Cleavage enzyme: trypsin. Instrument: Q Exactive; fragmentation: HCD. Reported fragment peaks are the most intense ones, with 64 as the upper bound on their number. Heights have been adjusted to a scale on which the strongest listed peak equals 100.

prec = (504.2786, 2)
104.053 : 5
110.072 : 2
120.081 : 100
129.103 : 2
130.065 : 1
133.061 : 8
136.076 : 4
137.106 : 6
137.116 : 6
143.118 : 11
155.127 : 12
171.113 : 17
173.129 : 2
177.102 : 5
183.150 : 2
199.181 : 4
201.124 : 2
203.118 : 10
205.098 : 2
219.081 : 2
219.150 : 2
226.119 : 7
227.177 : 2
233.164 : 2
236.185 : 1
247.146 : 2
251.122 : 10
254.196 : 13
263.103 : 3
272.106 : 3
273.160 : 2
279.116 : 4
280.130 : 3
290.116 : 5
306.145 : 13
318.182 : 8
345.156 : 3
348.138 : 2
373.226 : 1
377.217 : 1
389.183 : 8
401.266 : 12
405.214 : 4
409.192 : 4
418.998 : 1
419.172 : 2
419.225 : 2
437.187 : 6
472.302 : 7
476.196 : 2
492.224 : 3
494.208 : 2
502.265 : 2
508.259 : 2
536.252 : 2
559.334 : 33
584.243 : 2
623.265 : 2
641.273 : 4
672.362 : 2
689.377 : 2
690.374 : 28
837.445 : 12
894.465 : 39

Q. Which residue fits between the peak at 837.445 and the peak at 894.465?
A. Here the gap is 57.020, a match for glycine (G) with its residue mass of 57.021.

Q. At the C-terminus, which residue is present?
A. K = lysine.

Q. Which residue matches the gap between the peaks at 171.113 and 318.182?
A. The spacing of 147.069 matches phenylalanine (F), whose residue mass is 147.068.

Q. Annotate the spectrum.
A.
y1 155.127
y2 254.196
y3 401.266
y4 472.302
y5 559.334
y6 690.374
y7 837.445
y7(2+) 419.225
y8 894.465
b2 171.113
b3 318.182
b5 536.252
y1-H2O 137.116
y2-H2O 236.185
y6-H2O 672.362
a2 143.118
a5 508.259
internal GF-CO 177.102
internal GF 205.098
internal MS 219.081
internal FV-CO 219.150
internal FV 247.146
internal FM-CO 251.122
internal MSA-H2O 272.106
internal FM 279.116
internal MSA 290.116
internal SAF 306.145
internal SAFV 405.214
internal FMSA 437.187
imm. M 104.053
imm. F 120.081

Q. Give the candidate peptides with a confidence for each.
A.
- LGFMSAFVK[Label:13C(6)15N(2)], very high, 99%

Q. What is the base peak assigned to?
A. The ion observed at m/z 120.081 is imm. F. It represents the immonium ion of phenylalanine.

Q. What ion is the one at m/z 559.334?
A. The ion y5 gives the peak at m/z 559.334; it corresponds to the last 5 residues (SAFVK), charge 1+.